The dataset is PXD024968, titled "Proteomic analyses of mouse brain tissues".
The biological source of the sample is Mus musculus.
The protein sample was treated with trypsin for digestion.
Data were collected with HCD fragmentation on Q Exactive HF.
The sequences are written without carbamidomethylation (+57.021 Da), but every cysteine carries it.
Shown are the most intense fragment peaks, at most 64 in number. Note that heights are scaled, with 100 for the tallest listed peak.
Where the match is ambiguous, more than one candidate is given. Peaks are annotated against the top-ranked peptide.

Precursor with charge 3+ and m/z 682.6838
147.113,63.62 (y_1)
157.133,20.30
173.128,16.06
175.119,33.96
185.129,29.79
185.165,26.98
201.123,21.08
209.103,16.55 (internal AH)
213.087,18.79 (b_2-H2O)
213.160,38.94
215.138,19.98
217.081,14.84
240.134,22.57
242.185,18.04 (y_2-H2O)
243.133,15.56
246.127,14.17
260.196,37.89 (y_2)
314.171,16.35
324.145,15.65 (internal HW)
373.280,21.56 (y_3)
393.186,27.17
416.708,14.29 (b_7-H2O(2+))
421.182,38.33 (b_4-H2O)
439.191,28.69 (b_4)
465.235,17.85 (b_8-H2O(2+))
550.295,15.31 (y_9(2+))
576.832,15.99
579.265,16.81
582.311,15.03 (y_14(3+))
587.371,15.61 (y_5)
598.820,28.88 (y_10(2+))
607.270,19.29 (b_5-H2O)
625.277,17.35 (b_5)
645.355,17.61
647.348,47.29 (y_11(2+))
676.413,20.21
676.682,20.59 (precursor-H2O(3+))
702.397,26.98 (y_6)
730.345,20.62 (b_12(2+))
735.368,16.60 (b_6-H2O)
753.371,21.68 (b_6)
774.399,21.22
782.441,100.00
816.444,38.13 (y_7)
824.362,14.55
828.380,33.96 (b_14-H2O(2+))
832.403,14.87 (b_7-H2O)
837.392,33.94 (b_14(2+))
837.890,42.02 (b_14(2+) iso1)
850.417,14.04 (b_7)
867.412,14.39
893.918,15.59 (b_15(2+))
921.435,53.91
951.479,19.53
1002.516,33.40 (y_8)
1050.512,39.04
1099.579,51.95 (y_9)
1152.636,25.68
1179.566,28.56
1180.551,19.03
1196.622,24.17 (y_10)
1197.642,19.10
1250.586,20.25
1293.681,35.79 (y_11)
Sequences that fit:
* ETAHWKPPPWNDVDILK, near certain, 99%
Chemical formula: C96H140N24O26
Backbone bonds with an ion: 13 of 16
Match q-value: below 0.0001
Protein: NADH dehydrogenase [ubiquinone] iron-sulfur protein 2, mitochondrial (Ndufs2, Q91WD5)
Species: Mus musculus
Measured neutral mass: 2045.030 Da